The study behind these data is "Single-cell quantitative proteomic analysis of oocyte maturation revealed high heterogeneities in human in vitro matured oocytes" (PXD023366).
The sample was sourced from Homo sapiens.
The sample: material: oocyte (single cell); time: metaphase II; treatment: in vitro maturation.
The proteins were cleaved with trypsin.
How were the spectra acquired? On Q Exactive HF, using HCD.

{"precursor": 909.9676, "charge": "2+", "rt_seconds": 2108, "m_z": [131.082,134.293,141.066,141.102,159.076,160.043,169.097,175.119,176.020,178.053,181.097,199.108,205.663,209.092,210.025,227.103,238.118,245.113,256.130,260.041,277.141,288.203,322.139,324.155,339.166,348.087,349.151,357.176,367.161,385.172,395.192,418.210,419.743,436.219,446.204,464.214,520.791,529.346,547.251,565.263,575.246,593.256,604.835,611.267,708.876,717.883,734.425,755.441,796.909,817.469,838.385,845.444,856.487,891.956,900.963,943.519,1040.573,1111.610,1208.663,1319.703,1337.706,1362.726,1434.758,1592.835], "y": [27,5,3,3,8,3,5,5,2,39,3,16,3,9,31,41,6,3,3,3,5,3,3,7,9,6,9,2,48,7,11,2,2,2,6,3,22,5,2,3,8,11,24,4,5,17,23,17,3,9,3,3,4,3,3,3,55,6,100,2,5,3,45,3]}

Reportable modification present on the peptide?
Modifications to report: none.

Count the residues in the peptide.
18 residues in total.

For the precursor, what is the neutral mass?
1817.921 Da, where the mass equals 2 times (m/z − 1.00728).

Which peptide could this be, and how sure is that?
{"EPGTPEPAPSTPEAAVLR": "secure"}

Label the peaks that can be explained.
- int. GT-CO, 131.082
- int. GT-H2O, 141.066
- int. PA-CO, 141.102
- int. GT, 159.076
- int. PA, 169.097
- y1, 175.119
- a2, 199.108
- b2-H2O, 209.092
- b2, 227.103
- a3, 256.130
- y2, 288.203
- int. PEP, 324.155
- a4, 357.176
- b4-H2O, 367.161
- b4, 385.172
- int. PEPA, 395.192
- b5-H2O, 464.214
- y10 2+, 520.791
- y5, 529.346
- b6-H2O, 593.256
- y12 2+, 604.835
- b6, 611.267
- y14-H2O 2+, 708.876
- y14 2+, 717.883
- y7, 755.441
- y17 2+, 845.444
- y8, 856.487
- precursor-H2O 2+, 900.963
- y9, 943.519
- y10, 1040.573
- y11, 1111.610
- y12, 1208.663
- y13-H2O, 1319.703
- y13, 1337.706
- y14, 1434.758
- y16, 1592.835

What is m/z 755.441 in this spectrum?
For m/z 755.441, the assignment is y7: the last 7 residues (PEAAVLR), charge 1+.